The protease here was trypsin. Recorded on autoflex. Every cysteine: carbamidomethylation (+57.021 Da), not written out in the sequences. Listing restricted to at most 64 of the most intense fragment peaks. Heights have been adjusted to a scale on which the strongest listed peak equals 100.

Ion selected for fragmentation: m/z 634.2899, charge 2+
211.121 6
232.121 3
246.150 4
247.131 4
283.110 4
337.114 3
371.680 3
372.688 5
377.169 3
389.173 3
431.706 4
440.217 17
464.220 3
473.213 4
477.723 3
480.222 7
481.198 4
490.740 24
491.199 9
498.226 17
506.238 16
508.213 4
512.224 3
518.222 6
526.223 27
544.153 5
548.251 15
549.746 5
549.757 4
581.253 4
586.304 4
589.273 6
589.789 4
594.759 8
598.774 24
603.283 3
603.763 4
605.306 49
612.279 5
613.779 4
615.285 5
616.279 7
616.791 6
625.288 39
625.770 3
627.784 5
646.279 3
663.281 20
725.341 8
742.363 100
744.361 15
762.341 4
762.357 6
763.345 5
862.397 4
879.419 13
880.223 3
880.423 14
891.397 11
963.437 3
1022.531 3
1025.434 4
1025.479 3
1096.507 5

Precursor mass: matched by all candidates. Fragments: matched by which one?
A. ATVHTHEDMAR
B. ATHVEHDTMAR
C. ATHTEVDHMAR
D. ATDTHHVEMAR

ATDTHHVEMAR (D). Count the b and y ions that match: 3 for A, 3 for B, 3 for C and 13 for D.

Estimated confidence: almost certain, 99%
Peaks accounted for: {"506.238": "y4", "605.306": "y5", "742.363": "y6", "371.680": "y6^2", "879.419": "y7", "440.217": "y7^2", "490.740": "y8^2", "548.251": "y9^2", "598.774": "y10^2", "526.223": "b5", "663.281": "b6", "762.357": "b7", "891.397": "b8", "725.341": "y6-17", "862.397": "y7-17", "431.706": "y7-17^2", "963.437": "y8-17", "508.213": "b5-18", "498.226": "a5", "625.288": "precursor-18^2", "491.199": "internal-DTHH"}